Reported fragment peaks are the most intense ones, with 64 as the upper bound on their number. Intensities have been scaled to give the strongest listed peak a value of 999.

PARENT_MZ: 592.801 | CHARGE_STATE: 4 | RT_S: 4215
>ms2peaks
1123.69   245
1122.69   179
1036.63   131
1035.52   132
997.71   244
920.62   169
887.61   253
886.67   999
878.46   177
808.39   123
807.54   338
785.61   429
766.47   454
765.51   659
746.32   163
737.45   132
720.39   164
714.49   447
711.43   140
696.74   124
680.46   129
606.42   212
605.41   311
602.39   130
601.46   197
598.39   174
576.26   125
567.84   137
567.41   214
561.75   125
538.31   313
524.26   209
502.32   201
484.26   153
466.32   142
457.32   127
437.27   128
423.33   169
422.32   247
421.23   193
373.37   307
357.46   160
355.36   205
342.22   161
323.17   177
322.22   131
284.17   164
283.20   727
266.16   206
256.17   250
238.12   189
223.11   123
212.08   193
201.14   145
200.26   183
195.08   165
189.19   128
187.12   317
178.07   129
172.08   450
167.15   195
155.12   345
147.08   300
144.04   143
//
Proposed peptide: (+57.02)-AVGHLDDLPGTLSDLSDLHAHK - 40% / AVGH(+57.02)LDDLPGTLSDLSDLHAHK - 30%
Too few site-determining ions to place the modification firmly.
Neutral mass: 2367.175 Da
Peak assignments under the best match: y1 147.08, y3 355.36, y5 605.41, y6 720.39, y7 807.54, y8 920.62, y9 1035.52, y10 1122.69, y14^2 746.32, y20^3 714.49, b4 422.32, b7 765.51, b8 878.46, b11^2 567.41, a2 200.26, y7 iso1 808.39

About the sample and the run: Protease: trypsin. Method used for fragmentation: HCD. Fragment tolerance: 0.5 m/z.